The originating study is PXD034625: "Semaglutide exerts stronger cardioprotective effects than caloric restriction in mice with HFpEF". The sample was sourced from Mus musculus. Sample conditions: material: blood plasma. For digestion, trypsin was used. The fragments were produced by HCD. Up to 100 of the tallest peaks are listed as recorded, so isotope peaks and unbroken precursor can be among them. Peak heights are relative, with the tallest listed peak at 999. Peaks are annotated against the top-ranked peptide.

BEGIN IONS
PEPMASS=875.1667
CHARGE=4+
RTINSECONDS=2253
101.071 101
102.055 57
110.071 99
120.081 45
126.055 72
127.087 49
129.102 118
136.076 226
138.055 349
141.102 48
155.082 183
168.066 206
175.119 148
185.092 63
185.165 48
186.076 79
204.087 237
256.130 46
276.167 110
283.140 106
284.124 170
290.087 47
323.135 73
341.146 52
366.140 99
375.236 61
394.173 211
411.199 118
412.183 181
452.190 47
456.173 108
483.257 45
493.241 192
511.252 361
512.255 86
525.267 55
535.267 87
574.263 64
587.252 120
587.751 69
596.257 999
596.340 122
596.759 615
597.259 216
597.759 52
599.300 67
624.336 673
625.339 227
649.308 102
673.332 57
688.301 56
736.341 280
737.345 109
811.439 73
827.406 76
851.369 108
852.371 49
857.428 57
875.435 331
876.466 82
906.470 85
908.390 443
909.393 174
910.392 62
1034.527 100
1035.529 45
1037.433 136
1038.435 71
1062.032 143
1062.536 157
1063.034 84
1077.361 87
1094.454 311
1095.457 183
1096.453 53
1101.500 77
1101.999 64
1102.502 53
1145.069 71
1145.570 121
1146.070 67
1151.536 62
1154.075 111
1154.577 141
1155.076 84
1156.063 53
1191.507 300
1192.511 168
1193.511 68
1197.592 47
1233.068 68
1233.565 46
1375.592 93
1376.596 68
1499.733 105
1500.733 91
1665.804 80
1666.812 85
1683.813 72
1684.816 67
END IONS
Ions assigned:
mz,ion
101.071,immonium Q
102.055,immonium E
110.071,immonium H
127.087,internal-PG-CO
136.076,immonium Y
155.082,internal-PG
175.119,y1
185.092,internal-PS
256.130,b5++
276.167,y2
283.140,internal-PGQ
284.124,internal-PGE
341.146,internal-DD[Dehydrated]K
375.236,y3
394.173,b4-H2O
411.199,internal-PGQQ
412.183,b4
452.190,internal-HANE
456.173,internal-PGEGD
483.257,a5
493.241,b5-H2O
511.252,b5
512.255,b5 M+1
535.267,y4
574.263,internal-PGQQY
587.252,y11-H2O++
587.751,y11-H2O++ M+1
596.257,y11++
596.340,a6
596.759,y11++ M+1
597.259,y11++ M+2
597.759,y11++ M+3
599.300,b11++
624.336,b6
625.339,b6 M+1
649.308,y5
673.332,internal-PGQQYV
688.301,y13++
736.341,y6
737.345,y6 M+1
851.369,y7
852.371,y7 M+1
906.470,b9
908.390,y8
909.393,y8 M+1
910.392,y8 M+2
1034.527,b10
1035.529,b10 M+1
1037.433,y9
1038.435,y9 M+1
1062.032,b19++
1062.536,b19++ M+1
1063.034,b19++ M+2
1094.454,y10
1095.457,y10 M+1
1096.453,y10 M+2
1101.500,y20++
1101.999,y20++ M+1
1102.502,y20++ M+2
1145.069,b21-H2O++
1145.570,b21-NH3++
1146.070,b21-NH3++ M+1
1154.075,b21++
1154.577,b21++ M+1
1155.076,b21++ M+2
1191.507,y11
1192.511,y11 M+1
1193.511,y11 M+2
1197.592,b11
1375.592,y13
1376.596,y13 M+1
Best candidate: ADD[Dehydrated]KVLPGQQYVYVLHANEPSPGEGDSNC[Carbamidomethyl]VTR, 45%; or AD[Dehydrated]DKVLPGQQYVYVLHANEPSPGEGDSNC[Carbamidomethyl]VTR, 45%
Protein: Ceruloplasmin (Cp, Q61147)
Protein positions: 145-176
Protein's organism: Mus musculus
Neutral mass: 3496.638 Da